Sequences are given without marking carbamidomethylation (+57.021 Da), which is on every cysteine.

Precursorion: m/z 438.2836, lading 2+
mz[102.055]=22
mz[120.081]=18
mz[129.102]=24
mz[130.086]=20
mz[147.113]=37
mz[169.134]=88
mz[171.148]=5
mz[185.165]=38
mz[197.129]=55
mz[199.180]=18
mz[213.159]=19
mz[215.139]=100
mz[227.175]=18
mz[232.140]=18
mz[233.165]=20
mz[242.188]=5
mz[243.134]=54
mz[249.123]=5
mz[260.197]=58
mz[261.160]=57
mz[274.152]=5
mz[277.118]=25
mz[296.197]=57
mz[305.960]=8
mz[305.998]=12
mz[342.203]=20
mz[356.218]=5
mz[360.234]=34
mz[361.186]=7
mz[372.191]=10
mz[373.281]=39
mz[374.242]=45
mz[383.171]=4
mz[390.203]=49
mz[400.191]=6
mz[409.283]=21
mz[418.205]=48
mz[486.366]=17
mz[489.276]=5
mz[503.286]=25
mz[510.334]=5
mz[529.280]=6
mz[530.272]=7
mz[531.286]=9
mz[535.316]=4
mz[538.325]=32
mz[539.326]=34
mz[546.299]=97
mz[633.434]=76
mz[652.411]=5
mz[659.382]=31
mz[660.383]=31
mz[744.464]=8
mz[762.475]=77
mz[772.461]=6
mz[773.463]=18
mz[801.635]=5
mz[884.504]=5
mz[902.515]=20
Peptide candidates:
1. IEFLLLK | 99%
Modifications: none
Calculated monoisotopic mass: 874.5528 Da
Error: -0.2 ppm
Share of listed intensity explained: 43%
Bonds covered: 6 of 6
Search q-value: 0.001
Protein: S-adenosylmethionine:tRNA ribosyltransferase-isomerase (queA, Q183N9)
Location: 79-85
Stretches of unproven order: none
Fragment annotation: 102.055 [immonium E]; 120.081 [immonium F]; 129.102 [y1-H2O]; 130.086 [y1-NH3]; 147.113 [y1]; 215.139 [a2]; 242.188 [y2-H2O]; 243.134 [b2]; 260.197 [y2]; 372.191 [b3-H2O]; 373.281 [y3]; 374.242 [int. FLL]; 390.203 [b3]; 486.366 [y4]; 503.286 [b4]; 633.434 [y5]; 744.464 [y6-H2O]; 762.475 [y6]

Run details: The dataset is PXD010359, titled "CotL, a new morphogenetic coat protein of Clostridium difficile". Organism(s): Clostridioides difficile 630. enzyme=trypsin. MS instrument: Q Exactive HF | fragmentation: HCD.